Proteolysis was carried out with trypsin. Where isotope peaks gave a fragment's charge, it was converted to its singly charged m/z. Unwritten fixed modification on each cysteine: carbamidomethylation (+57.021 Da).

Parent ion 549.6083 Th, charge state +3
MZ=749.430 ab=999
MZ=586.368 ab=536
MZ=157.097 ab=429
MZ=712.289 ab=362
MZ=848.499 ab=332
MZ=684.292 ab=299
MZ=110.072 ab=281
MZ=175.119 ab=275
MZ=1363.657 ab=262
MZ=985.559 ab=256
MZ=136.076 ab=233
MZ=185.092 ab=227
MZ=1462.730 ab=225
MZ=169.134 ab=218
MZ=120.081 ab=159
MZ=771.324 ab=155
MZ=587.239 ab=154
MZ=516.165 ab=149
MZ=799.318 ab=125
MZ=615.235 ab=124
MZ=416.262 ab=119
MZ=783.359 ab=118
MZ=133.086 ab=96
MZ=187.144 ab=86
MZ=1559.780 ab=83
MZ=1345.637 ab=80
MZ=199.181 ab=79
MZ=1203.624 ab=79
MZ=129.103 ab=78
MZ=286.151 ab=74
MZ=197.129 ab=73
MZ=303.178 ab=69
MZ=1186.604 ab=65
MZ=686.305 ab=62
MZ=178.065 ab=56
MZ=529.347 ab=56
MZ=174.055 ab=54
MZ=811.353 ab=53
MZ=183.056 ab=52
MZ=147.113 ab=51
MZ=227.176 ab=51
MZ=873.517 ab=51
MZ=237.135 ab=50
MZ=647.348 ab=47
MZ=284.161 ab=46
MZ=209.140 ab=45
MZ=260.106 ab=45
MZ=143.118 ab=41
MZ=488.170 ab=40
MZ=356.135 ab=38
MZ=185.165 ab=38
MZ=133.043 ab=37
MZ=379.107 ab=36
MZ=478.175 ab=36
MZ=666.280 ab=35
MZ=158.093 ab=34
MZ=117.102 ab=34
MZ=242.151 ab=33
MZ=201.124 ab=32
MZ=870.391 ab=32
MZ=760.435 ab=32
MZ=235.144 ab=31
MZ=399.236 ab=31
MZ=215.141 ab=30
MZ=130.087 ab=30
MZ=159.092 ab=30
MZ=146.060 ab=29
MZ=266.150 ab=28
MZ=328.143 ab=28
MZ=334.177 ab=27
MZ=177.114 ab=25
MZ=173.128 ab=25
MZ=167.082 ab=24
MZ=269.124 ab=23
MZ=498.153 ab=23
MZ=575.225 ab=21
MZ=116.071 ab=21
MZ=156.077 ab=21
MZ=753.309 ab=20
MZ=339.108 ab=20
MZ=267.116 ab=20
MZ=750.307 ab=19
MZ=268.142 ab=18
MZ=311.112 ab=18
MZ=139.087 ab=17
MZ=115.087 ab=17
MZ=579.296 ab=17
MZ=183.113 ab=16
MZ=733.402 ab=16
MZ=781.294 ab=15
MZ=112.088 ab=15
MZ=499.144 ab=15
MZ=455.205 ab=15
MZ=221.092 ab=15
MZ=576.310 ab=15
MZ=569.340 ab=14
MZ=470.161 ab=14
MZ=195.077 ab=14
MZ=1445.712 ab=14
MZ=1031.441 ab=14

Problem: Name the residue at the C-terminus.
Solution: Arginine, i.e. R.

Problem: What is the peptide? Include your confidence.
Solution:
1) SPVCW[Dioxidation]HVYGLLQR (high)

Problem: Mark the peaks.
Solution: 110.07 [immonium H], 112.09 [immonium R-NH3], 133.04 [immonium C(cam)], 136.08 [immonium Y], 157.10 [a2], 158.09 [y1-NH3], 159.09 [immonium W], 167.08 [b2-H2O], 169.13 [int(PV-CO)], 175.12 [y1], 185.09 [b2], 197.13 [int(PV)], 199.18 [int(LL-CO)], 209.14 [int(HV-CO)], 221.09 [int(YG)], 227.18 [int(LL)], 237.14 [int(HV)], 242.15 [int(LQ)], 260.11 [int(VC)], 266.15 [b3-H2O], 284.16 [b3], 286.15 [y2-NH3], 303.18 [y2], 328.14 [int(W[Dioxidation]H-CO)], 334.18 [int(YGL)], 356.14 [int(W[Dioxidation]H)], 379.11 [int(CW[Dioxidation])], 399.24 [y3-NH3], 416.26 [y3], 455.21 [int(W[Dioxidation]HV)], 478.18 [int(VCW[Dioxidation])], 516.17 [int(CW[Dioxidation]H)], 529.35 [y4], 569.34 [y5-NH3], 575.23 [int(PVCW[Dioxidation])], 586.37 [y5], 615.24 [int(VCW[Dioxidation]H)], 712.29 [int(PVCW[Dioxidation]H)], 749.43 [y6], 771.32 [a6], 799.32 [b6], 811.35 [int(PVCW[Dioxidation]HV)], 848.50 [y7], 985.56 [y8], 1186.60 [y9-NH3], 1203.62 [y9], 1363.66 [y10], 1445.71 [y11-NH3], 1462.73 [y11], 1559.78 [y12]